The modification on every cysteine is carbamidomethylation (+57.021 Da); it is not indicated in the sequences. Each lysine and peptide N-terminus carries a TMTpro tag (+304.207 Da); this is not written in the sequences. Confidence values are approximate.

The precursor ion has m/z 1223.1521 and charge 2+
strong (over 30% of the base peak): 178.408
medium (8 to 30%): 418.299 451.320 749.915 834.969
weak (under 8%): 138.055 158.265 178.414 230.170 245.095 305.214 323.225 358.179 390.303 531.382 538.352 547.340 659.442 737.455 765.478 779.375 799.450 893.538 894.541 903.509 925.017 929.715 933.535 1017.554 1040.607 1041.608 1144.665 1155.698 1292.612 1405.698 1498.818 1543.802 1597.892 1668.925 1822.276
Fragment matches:
y1 +K 451.320
y2 +S 538.352
y4 +NL 765.478
y5 +Q 893.538
y6 +F 1040.607
b1 +L 418.299
b2 +L 531.382
b3 +Q 659.442
b5 +ED 903.509
b6 +N 1017.554
b8 +CD 1292.612
b9 +I 1405.698
a1 390.303
tag ion 305.214
y5 13C 894.541
y6 13C 1041.608
First choice: LLQEDNCDIFQNLSK
Certainty: high
PTMs: only the fixed ones | Formula: C94[13C]14H175N23[15N]4O34S | Calculated mass: 2444.2867 Da | Mass error: +1.2 ppm | Explained intensity: 31% | Cleavages seen: 11 of 14 | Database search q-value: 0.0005 | From protein: 3',5'-cyclic-AMP phosphodiesterase 4A (PDE4A, P27815) | Protein's organism: Homo sapiens | Residues the ladder does not order: E4-D5, C7-D8, N12-L13

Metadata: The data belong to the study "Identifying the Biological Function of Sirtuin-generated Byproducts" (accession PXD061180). Organism(s): Homo sapiens. Recorded for this sample: strain: HCT116; material: cell lysate; extract: soluble fraction after 48-58 °C heat gradient; multiplexed treatments: water control, O-acetyl-ADP-ribose, ADP-ribose, nicotinamide, NAD, AMP (1 mM each). Digestion enzyme: trypsin. For these measurements the instrument was Orbitrap Fusion Lumos and fragmentation was done by HCD.